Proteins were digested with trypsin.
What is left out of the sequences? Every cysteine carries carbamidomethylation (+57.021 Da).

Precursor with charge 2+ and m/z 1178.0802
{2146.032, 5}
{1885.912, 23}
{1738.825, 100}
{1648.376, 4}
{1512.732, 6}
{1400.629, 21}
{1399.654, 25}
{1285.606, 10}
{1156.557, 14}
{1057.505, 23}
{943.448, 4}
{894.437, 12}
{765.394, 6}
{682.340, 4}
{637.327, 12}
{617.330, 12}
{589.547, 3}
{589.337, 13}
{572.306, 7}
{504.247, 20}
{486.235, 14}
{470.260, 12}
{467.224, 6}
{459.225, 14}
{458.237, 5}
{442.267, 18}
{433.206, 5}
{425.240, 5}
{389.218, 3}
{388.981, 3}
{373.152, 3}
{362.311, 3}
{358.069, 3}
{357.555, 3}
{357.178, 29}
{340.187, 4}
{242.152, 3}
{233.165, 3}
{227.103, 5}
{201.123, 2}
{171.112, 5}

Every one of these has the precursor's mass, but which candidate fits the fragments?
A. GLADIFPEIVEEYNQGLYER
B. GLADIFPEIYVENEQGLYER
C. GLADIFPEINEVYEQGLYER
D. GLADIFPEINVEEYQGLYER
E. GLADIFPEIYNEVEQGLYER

GLADIFPEINEVYEQGLYER, option C.

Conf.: 0.99
Fragment assignments: 467.224: y3 | 637.327: y5 | 765.394: y6 | 894.437: y7 | 1057.505: y8 | 1156.557: y9 | 1285.606: y10 | 1399.654: y11 | 1512.732: y12 | 1738.825: y14 | 1885.912: y15 | 943.448: y15^2+ | 171.112: b2 | 242.152: b3 | 357.178: b4 | 470.260: b5 | 617.330: b6 | 442.267: a5 | 589.337: a6 | 227.103: PE internal | 340.187: PEI internal | 682.340: PEINEV internal